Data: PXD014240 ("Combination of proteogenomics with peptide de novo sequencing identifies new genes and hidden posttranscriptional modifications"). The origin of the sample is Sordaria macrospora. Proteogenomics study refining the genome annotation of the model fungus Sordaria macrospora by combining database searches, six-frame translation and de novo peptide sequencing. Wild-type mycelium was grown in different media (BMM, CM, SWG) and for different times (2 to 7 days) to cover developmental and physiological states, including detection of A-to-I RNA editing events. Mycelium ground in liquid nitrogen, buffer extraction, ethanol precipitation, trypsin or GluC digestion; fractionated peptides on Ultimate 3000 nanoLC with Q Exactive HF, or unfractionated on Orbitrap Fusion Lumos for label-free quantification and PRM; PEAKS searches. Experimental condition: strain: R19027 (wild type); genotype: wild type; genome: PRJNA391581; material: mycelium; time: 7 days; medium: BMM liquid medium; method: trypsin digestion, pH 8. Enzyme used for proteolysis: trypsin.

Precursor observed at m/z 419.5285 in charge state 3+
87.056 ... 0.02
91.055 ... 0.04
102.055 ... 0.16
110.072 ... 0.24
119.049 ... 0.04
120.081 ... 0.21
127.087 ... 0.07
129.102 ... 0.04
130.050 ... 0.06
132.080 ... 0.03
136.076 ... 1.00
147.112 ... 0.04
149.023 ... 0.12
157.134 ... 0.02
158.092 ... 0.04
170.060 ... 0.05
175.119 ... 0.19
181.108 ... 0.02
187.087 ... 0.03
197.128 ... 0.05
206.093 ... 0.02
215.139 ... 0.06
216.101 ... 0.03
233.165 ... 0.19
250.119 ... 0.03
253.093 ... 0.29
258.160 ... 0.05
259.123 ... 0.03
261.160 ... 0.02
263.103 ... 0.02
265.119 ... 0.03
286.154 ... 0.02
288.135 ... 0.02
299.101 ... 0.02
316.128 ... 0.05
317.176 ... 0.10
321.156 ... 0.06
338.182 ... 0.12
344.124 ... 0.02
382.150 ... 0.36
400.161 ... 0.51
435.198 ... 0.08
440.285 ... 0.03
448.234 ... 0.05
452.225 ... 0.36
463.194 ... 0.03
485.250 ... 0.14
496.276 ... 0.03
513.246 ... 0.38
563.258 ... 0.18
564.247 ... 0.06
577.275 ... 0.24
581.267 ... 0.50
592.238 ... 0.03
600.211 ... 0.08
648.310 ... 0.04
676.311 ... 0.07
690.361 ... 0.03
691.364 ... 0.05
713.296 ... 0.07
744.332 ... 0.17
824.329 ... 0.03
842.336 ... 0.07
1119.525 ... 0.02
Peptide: HDFLYENYR
Assignment confidence: 0.99
Formula: C58H77N15O17 | Monoisotopic mass: 1255.5622 Da | Precursor mass error: +1.2 ppm | Bonds covered: 7 of 8 | Protein match: Septin-type G domain-containing protein (SMACR_06002, A0A8S8ZEW2) | Protein positions: 279-287 | Taxon: Sordaria macrospora | Neutral mass: 1255.564 Da | Residues the ladder does not order: H1-D2
Fragment assignments:
175.119 y1 +R
338.182 y2 +Y
452.225 y3 +N
581.267 y4 +E
744.332 y5 +Y
253.093 b2 +HD
400.161 b3 +F
513.246 b4 +L
676.311 b5 +Y
158.092 y1-NH3
321.156 y2-NH3
435.198 y3-NH3
563.258 y4-H2O
382.150 b3-H2O
485.250 a4
648.310 a5
233.165 int. FL-CO
261.160 int. FL
263.103 int. DF
87.056 imm. N
102.055 imm. E
110.072 imm. H
120.081 imm. F
136.076 imm. Y